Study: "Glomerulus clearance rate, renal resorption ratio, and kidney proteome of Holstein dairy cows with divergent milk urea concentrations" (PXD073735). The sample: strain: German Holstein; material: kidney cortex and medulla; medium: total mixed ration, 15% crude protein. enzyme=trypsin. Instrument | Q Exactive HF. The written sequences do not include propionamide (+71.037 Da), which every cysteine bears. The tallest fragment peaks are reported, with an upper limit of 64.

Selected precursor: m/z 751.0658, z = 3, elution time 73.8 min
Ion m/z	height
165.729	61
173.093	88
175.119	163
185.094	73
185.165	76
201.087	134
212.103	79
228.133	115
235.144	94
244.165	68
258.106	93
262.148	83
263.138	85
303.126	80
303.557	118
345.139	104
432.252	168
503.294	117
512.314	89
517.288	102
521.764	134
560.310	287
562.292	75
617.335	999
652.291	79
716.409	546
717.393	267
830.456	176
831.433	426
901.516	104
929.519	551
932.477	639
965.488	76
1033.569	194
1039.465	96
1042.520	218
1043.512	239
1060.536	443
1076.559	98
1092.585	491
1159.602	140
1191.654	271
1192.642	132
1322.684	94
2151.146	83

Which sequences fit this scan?
1. KAAQLGFGGVYVQTDVGGAGLSR (0.99)

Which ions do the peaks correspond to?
{"175.119": "y1", "228.133": "int(VQ)", "235.144": "int(VY-28)", "262.148": "y2", "263.138": "int(VY)", "345.139": "int(QTD)", "432.252": "y4", "503.294": "y5", "512.314": "b5", "521.764": "y11-18^2+", "560.310": "y6", "617.335": "y7", "716.409": "b7", "830.456": "b9", "831.433": "y9", "929.519": "b10", "932.477": "y10", "1042.520": "y11-18", "1043.512": "y11-17", "1060.536": "y11", "1092.585": "b11", "1159.602": "y12", "1191.654": "b12", "1322.684": "y13"}